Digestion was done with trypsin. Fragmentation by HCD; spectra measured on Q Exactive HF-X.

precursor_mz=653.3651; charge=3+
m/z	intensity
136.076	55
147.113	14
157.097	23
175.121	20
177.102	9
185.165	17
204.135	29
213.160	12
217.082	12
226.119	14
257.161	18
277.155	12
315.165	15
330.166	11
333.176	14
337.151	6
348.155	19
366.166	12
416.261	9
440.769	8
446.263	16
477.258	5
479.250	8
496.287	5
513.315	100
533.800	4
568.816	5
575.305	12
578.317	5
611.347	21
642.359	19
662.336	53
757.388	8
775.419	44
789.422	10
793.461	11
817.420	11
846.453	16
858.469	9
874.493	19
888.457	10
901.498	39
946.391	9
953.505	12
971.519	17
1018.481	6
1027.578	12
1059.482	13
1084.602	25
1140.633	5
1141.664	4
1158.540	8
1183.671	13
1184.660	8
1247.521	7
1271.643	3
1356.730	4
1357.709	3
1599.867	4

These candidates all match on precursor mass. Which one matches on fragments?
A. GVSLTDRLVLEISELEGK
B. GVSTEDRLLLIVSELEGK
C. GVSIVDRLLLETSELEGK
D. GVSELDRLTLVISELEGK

The peptide is GVSELDRLTLVISELEGK (D). Number of matched b and y ions: 10 for A, 11 for B, 8 for C and 15 for D.

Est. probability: 99%
Matched peaks:
147.113	y(1)
204.135	y(2)
333.176	y(3)
446.263	y(4)
575.305	y(5)
662.336	y(6)
775.419	y(7)
874.493	y(8)
793.461	y(14)^2+
901.498	y(16)^2+
157.097	b(2)
757.388	b(7)
971.519	b(9)
1084.602	b(10)
1183.671	b(11)
315.165	y(3)-H2O
226.119	b(3)-H2O
953.505	b(9)-H2O
477.258	b(9)-H2O^2+
533.800	b(10)-H2O^2+
185.165	internal LV-CO
213.160	internal LV
217.082	internal SE
330.166	internal SEL
Further peaks fit a co-eluting peptide: TTYLVLDEADRMLDMGFEPQIR, 4+, precursor 654.07. Ions: y(1) 175.121, b(3) 366.166, y(3) 416.261, b(4) 479.250, y(4) 513.315, b(5) 578.317, y(5) 642.359, y(6) 789.422, y(7) 846.453